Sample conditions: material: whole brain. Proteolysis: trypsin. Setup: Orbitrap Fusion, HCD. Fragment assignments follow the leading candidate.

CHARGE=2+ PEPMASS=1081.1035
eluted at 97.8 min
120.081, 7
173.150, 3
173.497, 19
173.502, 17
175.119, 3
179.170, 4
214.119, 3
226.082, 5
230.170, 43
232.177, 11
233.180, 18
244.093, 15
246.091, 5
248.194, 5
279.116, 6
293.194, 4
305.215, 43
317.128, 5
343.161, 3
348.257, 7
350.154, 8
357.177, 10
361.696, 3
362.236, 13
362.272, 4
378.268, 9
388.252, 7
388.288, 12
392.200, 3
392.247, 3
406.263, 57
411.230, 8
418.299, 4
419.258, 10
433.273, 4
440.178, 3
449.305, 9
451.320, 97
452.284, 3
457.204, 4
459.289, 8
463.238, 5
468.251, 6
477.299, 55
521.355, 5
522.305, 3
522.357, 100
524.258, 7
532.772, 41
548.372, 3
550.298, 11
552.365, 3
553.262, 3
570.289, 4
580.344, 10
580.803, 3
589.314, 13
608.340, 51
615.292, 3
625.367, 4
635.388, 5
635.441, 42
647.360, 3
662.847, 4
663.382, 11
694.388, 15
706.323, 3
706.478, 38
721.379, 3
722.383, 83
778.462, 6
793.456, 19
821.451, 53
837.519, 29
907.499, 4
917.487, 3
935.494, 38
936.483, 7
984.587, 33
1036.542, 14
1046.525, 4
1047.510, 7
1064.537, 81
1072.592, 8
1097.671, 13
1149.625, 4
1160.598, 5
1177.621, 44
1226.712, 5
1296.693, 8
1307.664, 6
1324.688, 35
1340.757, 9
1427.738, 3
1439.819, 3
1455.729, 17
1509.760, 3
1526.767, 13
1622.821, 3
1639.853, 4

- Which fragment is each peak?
  522.357: y2+; 451.320: y1+; 722.383: b4+; 1064.537: b7+; 406.263: b1+; 477.299: b2+; 821.451: b5+; 608.340: b3+; 1177.621: b8+; 305.215: tag ion; 635.441: y3+; 706.478: y4+; 935.494: b6+; 1324.688: b9+; 984.587: y6+; 837.519: y5+; 793.456: a5+; 1455.729: b10+; 244.093: internal NE; 694.388: a4+; 1036.542: a7+; 1526.767: b11+; 1097.671: y7+; 580.344: a3+; 357.177: internal NEI; 1340.757: y9+; 378.268: a1+; 449.305: a2+; 459.289: b2-H2O+; 350.154: internal FMA; 1072.592: precursor-NH3++; 1296.693: a9+; 1047.510: b7-NH3+; 120.081: immonium F; 1307.664: b9-NH3+; 279.116: internal FM; 317.128: internal AMN; 1226.712: y8+; 1160.598: b8-NH3+; 226.082: internal NE-H2O; 463.238: internal IFMA; 246.091: internal MN; 1149.625: a8+; 1639.853: b12+; 1046.525: b7-H2O+; 907.499: a6+; 457.204: internal NVNE; 343.161: internal VNE; 1427.738: a10+; 214.119: internal NV; 1439.819: y10+; 1622.821: b12-NH3+; 392.200: internal IFM; 917.487: b6-H2O+

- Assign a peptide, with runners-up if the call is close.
  [TMTpro]-TAMNVNEIFMAIAK[TMTpro]
Match confidence: very strong

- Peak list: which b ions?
  b1, b2, b3, b4, b5, b6, b7, b8, b9, b10, b11 and b12.

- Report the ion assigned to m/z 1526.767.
  m/z 1526.767 = b11+; the first 11 residues (TAMNVNEIFMA), charge 1+.

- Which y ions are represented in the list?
  y1, y2, y3, y4, y5, y6, y7, y8, y9 and y10.

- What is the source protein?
  small monomeric GTPase (AABR07009572.1, M0RDE4), residues 181 to 194 (other genes whose proteins hold it: 2).